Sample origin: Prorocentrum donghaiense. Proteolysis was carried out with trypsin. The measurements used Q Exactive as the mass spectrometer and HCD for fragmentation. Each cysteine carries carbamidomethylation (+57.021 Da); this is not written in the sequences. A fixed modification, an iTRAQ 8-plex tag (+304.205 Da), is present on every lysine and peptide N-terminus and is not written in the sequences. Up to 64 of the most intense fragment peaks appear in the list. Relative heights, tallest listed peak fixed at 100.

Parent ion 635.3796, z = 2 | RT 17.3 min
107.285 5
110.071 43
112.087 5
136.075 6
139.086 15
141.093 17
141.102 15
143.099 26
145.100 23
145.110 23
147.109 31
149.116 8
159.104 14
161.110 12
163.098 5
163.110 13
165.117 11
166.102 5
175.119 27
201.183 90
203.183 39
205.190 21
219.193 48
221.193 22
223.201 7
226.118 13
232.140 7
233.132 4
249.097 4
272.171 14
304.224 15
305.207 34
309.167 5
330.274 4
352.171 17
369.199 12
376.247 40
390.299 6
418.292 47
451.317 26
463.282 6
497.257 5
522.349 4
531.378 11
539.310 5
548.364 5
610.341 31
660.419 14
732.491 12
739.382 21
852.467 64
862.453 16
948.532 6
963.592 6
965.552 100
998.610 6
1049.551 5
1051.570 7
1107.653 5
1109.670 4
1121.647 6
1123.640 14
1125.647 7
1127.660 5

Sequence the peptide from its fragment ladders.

Precursor (2+) at m/z 635.3796: neutral mass 1268.745 Da.

From the C-terminus, the y series, with water plus one proton (19.018) as its origin:
y1 175.119: +156.101 = R
y2 232.140: +57.021 = G
y3 369.199: +137.059 = H
y4 497.257: +128.058 = Q
y5 610.341: +113.084 = L/I
y6 739.382: +129.041 = E
y7 852.467: +113.085 = L/I
Delta mass, final y ion to intact peptide (MH+): 417.28 = L/I with the terminal +304.21

b ladder, starting at 1.007 for a proton, read from the N-terminus:
b1 418.292: +417.285 = L/I with the terminal +304.21
b2 531.378: +113.086 = L/I
b3 660.419: +129.041 = E

The spectrum matches IIEIQHGR, whose calculated mass is 1268.751 Da. These steps cannot tell L from I.

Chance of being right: 0.99
Peak annotations: 110.071 imm H | 112.087 imm R-NH3 | 175.119 y1 | 232.140 y2 | 352.171 y3-NH3 | 369.199 y3 | 390.299 a1 | 418.292 b1 | 497.257 y4 | 531.378 b2 | 610.341 y5 | 660.419 b3 | 739.382 y6 | 852.467 y7